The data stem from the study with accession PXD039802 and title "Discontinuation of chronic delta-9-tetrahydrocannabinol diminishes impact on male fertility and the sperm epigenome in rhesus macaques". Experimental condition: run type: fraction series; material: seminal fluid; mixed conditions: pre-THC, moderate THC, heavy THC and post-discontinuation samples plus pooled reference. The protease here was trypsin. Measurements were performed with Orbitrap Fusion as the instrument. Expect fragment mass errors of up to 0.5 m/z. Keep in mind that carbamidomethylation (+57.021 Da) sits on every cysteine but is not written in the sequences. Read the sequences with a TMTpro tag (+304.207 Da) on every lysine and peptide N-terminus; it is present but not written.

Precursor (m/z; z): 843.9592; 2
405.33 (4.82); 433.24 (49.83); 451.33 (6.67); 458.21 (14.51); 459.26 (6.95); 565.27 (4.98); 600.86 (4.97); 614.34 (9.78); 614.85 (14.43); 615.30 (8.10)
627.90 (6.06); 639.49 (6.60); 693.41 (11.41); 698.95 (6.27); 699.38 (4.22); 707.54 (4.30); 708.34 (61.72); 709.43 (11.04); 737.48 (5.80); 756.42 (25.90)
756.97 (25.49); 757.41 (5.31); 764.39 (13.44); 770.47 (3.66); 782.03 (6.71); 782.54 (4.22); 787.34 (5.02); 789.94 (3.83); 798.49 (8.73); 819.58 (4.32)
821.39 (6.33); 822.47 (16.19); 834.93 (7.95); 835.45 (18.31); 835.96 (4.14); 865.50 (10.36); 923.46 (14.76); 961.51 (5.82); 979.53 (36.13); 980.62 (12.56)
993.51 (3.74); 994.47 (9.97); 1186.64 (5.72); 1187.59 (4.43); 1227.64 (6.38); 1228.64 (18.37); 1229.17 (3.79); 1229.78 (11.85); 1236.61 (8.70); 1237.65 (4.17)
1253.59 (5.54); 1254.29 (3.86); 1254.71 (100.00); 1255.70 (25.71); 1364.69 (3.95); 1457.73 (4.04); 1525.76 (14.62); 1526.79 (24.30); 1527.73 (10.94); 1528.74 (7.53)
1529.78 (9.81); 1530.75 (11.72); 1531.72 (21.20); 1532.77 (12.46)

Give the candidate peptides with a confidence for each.
QPYATNPCK [99%]

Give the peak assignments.
1254.71	y8+
708.34	y3+
433.24	b1+
979.53	b6+
1255.70	y8+ 13C
822.47	y4+
923.46	y5+
764.39	b4+
980.62	b6+ 13C
693.41	b3+
709.43	y3+ 13C
865.50	b5+
994.47	y6+
1236.61	b8+
834.93	parent-H2O++
451.33	y1+
627.90	y8++
961.51	b6-H2O+
405.33	a1+

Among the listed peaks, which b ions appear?
b1, b3, b4, b5, b6 and b8.

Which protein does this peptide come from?
Low-density lipoprotein receptor-related protein 2 (LRP2, A0A5F8ALS4), residues 656 to 664 (shared; other genes: 1).